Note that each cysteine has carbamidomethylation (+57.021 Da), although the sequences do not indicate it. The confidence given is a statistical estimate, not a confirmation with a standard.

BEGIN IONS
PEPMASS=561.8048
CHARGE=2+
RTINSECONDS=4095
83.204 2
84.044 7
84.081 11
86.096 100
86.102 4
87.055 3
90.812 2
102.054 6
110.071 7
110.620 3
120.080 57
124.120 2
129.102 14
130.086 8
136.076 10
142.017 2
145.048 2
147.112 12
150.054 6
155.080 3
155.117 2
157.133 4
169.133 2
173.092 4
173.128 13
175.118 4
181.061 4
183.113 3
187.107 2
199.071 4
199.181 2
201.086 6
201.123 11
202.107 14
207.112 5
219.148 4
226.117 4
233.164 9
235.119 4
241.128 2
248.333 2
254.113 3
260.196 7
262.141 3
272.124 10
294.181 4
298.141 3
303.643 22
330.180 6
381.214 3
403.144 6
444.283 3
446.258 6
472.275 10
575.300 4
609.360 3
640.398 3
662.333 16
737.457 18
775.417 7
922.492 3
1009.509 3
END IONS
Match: LSFISEGEIK
Est. probability: 99%
Elemental formula: C51H83N11O17 | Calculated mass: 1121.5968 Da | Cleavages seen: 8 of 9 | Organism: Homo sapiens | Observed mass: 1121.595 Da | Order not shown by the fragments: G7-E8
Annotation: {"84.04": "Imm-E-H2O", "84.08": "Imm-K-NH3", "86.10": "Imm-L/I", "102.05": "Imm-E", "120.08": "Imm-F", "129.10": "y1-H2O", "130.09": "y1-NH3", "147.11": "y1", "173.13": "a2", "183.11": "b2-H2O", "201.12": "b2", "260.20": "y2", "330.18": "b3-H2O", "403.14": "internal-SEGE", "446.26": "y4", "575.30": "y5", "662.33": "y6", "775.42": "y7", "922.49": "y8", "1009.51": "y9"}

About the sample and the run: The study's record names Caenorhabditis elegans and Homo sapiens. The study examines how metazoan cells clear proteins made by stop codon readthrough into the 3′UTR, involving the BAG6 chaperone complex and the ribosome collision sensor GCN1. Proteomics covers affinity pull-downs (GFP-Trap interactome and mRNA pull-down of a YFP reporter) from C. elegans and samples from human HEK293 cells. Digestion was done with trypsin. The instrument in this experiment was Q Exactive HF; ions were fragmented by HCD.